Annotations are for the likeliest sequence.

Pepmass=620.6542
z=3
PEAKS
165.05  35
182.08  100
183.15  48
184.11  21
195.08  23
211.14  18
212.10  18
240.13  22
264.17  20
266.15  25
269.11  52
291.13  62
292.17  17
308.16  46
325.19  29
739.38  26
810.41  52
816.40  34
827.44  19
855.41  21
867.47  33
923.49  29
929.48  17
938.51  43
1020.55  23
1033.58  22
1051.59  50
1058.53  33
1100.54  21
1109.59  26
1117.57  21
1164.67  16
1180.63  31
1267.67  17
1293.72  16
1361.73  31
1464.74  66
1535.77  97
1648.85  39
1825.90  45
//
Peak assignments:
m/z 182.08: y1
m/z 183.15: internal PI-CO
m/z 184.11: a2
m/z 195.08: b2-NH3
m/z 211.14: internal PI
m/z 212.10: b2
m/z 269.11: y2
m/z 308.16: b3-NH3
m/z 325.19: b3
m/z 739.38: internal PRNEIE
m/z 855.41: y7
m/z 1117.57: b10-NH3
m/z 1464.74: y12
m/z 1535.77: y13
m/z 1648.85: y14
Best hit: NPIAPRNEIEKIESSY - very likely, 90%
Modifications: none | Chemical formula: C81H130N22O28 | Calculated mass: 1858.9425 Da | Explained intensity: 46% | Backbone bonds with an ion: 6 of 15 | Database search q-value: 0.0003 | Observed mass: 1858.941 Da | Stretches of unproven order: N1-P2, P5-I9, E10-S14

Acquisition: The sample material stems from Caenorhabditis elegans. Sample conditions: strain: syp-4::ha(ie29); gfp::cosa-1(meIs8); genotype: HA-tagged SYP-4, GFP-tagged COSA-1; material: meiotic nuclei from germline; time: young adult (48 hours after L1); medium: peptone-enriched nematode growth medium with E. coli OP50; treatment: bait: anti-HA antibody (SYP-4::HA); extract: anti-HA immunoprecipitation, in-gel digestion. The proteins had been digested by chymotrypsin.